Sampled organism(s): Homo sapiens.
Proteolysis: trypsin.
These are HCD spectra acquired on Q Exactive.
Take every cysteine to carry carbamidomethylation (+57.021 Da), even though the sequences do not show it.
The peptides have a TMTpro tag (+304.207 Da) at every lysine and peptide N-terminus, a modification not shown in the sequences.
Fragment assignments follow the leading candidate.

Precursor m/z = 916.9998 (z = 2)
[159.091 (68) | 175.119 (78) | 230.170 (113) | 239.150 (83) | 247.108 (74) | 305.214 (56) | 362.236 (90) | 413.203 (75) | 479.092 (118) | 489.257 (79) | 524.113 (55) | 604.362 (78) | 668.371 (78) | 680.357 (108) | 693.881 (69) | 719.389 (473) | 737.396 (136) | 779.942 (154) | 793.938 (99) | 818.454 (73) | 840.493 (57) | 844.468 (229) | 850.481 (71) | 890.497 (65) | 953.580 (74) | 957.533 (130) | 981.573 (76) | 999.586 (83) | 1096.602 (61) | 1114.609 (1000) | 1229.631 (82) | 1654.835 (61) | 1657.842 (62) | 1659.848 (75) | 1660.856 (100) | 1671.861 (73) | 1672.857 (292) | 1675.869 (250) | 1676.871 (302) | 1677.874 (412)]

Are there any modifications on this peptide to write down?
The answer is no.

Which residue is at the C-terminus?
Residue: aspartate (D).

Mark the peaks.
305.214 -> tag ion | 362.236 -> b1 | 413.203 -> int. PSVE | 604.362 -> b3 | 693.881 -> b10++ | 719.389 -> b4 | 737.396 -> b11++ | 793.938 -> b12++ | 818.454 -> b5 | 850.481 -> b13++ | 957.533 -> b6-NH3 | 1096.602 -> y10-H2O | 1114.609 -> y10 | 1229.631 -> y11

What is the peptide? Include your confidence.
GLEDVRPSVESLLD
Probability correct: 99%

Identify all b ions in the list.
b1, b3, b4, b5, b10, b11, b12 and b13.